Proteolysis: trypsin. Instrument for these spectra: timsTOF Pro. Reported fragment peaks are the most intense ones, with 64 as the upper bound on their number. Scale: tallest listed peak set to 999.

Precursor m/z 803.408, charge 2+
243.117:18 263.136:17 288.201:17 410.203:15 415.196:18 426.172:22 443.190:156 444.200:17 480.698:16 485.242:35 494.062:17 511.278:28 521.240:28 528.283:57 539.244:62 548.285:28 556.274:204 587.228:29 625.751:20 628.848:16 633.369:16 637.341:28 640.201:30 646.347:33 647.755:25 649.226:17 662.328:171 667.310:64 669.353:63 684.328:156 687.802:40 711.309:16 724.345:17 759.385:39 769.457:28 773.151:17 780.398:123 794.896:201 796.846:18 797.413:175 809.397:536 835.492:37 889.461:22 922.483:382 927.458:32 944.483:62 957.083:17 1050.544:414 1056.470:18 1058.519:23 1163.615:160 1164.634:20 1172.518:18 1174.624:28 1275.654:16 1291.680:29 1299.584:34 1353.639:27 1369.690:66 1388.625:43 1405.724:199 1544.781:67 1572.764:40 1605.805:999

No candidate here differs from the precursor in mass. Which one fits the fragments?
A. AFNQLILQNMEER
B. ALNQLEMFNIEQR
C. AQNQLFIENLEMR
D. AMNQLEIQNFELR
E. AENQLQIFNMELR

Answer E: AENQLQIFNMELR. Matched b and y ion counts: 1 for A, 1 for B, 4 for C, 1 for D and 16 for E.

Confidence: 99%
What each peak is:
  288.201 y(2)
  415.196 a(4)
  443.190 b(4)
  539.244 b(5)-NH3
  548.285 y(4)
  556.274 b(5)
  637.341 y(10)-H2O^2+
  646.347 y(10)^2+
  662.328 y(5)
  667.310 b(6)-NH3
  684.328 b(6)
  759.385 y(12)-NH3^2+
  780.398 b(7)-NH3
  794.896 p-NH3^2+
  797.413 b(7)
  809.397 y(6)
  922.483 y(7)
  927.458 b(8)-NH3
  944.483 b(8)
  1050.544 y(8)
  1058.519 b(9)
  1163.615 y(9)
  1172.518 b(10)-NH3
  1291.680 y(10)
  1405.724 y(11)
  1605.805 p